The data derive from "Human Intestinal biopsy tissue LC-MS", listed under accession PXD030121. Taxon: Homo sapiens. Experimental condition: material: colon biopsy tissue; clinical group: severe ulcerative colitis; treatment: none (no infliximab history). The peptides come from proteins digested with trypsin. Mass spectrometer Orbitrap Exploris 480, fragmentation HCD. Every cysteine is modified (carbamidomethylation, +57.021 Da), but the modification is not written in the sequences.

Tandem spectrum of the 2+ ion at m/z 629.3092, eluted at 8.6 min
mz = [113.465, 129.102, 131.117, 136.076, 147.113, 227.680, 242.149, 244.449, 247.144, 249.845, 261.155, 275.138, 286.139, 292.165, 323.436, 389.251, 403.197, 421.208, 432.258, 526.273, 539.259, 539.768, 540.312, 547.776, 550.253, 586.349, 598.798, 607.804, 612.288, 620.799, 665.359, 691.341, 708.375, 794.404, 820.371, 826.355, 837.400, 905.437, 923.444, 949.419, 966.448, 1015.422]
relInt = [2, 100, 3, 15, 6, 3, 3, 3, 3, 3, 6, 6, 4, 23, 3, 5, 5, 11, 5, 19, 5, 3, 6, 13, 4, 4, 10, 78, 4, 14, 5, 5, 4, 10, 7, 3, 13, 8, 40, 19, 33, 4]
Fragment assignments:
ion	m/z
y1+ +K	147.113
y2+ +N	261.155
y3+ +K(carb)	432.258
y5+ +FE	708.375
y6+ +E	837.400
y7+ +E	966.448
y8++ +K	547.776
b2+ +YK	292.165
b3+ +E	421.208
b4+ +E	550.253
b6+ +FE	826.355
y1-H2O+	129.102
y5-NH3+	691.341
y6-NH3+	820.371
y7-NH3+	949.419
y8-NH3++	539.259
b2-NH3+	275.138
b3-H2O+	403.197
precursor-NH3++	620.799
imm Y	136.076
Best match: YKEEFEK(carb)NK (confidence 0.90)
Mods: carbamylation on K7 | Formula: C56H84N14O19 | Theoretical neutral mass: 1256.6037 Da | Bond coverage: 7 of 8 | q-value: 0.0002 | Organism: Homo sapiens | Precursor neutral mass: 1256.604 Da | Residues whose order the peaks leave open: F5-E6